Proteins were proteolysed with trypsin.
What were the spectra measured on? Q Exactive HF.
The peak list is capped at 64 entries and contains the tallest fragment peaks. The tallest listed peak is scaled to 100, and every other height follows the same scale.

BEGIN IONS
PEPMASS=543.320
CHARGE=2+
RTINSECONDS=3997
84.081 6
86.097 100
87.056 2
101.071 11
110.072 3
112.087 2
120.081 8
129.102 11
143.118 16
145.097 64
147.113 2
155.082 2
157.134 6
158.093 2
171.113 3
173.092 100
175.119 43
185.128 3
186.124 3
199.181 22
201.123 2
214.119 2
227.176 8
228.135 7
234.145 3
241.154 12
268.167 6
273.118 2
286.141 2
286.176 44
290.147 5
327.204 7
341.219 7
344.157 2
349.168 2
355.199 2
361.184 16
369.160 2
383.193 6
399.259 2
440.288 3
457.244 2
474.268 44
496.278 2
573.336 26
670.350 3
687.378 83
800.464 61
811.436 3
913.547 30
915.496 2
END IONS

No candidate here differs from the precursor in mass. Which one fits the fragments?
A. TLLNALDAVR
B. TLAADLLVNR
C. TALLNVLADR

C (TALLNVLADR). Series b and y, matched ions: 2 for A, 3 for B and 11 for C.

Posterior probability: 99%
Fragment annotation: 173.092 [b2]; 86.097 [imm(L/I)]; 687.378 [y6]; 145.097 [a2]; 800.464 [y7]; 286.176 [b3]; 474.268 [y4]; 175.119 [y1]; 913.547 [y8]; 573.336 [y5]; 199.181 [int LL-CO]; 361.184 [y3]; 227.176 [int LL]; 228.135 [int LN]; 341.219 [int LLN]; 327.204 [int LNV]; 268.167 [b3-H2O]; 157.134 [int AL-CO]; 290.147 [y2]; 185.128 [int AL]; 440.288 [int LLNV]; 670.350 [y6-NH3]; 186.124 [int NV-CO]; 214.119 [int NV]; 496.278 [b5-NH3]; 273.118 [y2-NH3]; 87.056 [imm(N)]; 158.093 [y1-NH3]; 457.244 [y4-NH3]; 112.087 [imm(R-NH3)]; 344.157 [y3-NH3]; 399.259 [b4]; 155.082 [b2-H2O]